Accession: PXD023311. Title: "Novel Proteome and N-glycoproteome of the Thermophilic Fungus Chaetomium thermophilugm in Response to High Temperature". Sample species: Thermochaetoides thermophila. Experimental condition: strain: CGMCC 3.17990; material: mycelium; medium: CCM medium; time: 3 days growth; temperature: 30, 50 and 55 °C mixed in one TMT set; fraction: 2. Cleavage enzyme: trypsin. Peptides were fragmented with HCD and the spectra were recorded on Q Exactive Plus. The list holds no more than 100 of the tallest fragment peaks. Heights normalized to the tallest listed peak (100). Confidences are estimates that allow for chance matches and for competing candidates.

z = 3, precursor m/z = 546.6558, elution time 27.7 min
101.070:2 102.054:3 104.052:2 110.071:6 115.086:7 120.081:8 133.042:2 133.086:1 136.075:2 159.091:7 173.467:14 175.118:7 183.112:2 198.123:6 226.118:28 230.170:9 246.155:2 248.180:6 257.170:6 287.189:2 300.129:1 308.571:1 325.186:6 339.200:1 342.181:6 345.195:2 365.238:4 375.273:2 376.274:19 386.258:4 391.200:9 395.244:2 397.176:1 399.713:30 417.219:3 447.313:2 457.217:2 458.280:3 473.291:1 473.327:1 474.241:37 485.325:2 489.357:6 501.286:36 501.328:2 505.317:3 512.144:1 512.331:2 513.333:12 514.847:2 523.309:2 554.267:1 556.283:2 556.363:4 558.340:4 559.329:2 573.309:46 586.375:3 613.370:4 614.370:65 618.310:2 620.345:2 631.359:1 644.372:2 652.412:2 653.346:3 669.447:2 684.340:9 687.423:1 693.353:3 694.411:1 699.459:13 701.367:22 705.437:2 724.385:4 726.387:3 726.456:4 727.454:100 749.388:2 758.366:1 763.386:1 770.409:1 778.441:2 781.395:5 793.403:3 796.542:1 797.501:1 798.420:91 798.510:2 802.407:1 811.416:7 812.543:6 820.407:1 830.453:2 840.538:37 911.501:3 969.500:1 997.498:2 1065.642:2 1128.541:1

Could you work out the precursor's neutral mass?
The value is 1636.946 Da, the product of (m/z − 1.00728) and 3.

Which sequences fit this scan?
(tmt)-GVDLLLPQVGGNAR (prob. 99%)

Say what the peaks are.
727.454 b5+, 798.420 y8+, 614.370 b4+, 573.309 y6+, 840.538 b6+, 474.241 y5+, 501.286 b3+, 399.713 y8++, 226.118 PQ internal, 701.367 y7+, 699.459 a5+, 391.200 y8-NH3++, 684.340 y7-NH3+, 230.170 intact tag, 175.118 y1+, 325.186 PQV internal, 812.543 a6+, 198.123 PQ-CO internal, 781.395 y8-NH3+, 386.258 b2+, 911.501 y9+, 417.219 y4+, 586.375 a4+, 246.155 y2+, 101.070 immonium Q, 457.217 y5-NH3+, 556.283 y6-NH3+, 1065.642 b8+, 287.189 b1+, 473.291 a3+, 339.200 LPQ internal, 300.129 GGNA internal